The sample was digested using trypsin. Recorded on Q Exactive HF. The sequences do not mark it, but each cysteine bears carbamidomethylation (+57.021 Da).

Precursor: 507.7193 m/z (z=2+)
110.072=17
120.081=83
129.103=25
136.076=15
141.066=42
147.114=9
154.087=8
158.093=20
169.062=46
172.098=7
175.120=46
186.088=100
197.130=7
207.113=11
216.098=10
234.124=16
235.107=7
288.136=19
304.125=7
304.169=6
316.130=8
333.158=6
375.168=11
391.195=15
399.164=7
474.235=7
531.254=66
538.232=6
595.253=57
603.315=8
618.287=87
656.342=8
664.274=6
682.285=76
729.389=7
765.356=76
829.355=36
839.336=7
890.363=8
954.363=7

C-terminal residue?
The residue is arginine (R).

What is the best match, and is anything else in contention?
- ANFSGM[+15.9949]SER (prob. 0.99)

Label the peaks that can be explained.
- immonium F, 120.08
- a2+, 158.09
- b2-NH3+, 169.06
- y1+, 175.12
- b2+, 186.09
- internal-FS-CO, 207.11
- internal-FS, 235.11
- b3-NH3+, 316.13
- b3+, 333.16
- y3+, 391.20
- y4-CH4SO+, 474.24
- y5-CH4SO+, 531.25
- y4+, 538.23
- y5+, 595.25
- y6-CH4SO+, 618.29
- y6-H2O+, 664.27
- y6+, 682.29
- y7-CH4SO+, 765.36
- y7+, 829.36

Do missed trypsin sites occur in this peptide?
Missed cleavages: none.

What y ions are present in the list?
y1, y3, y4, y5, y6 and y7.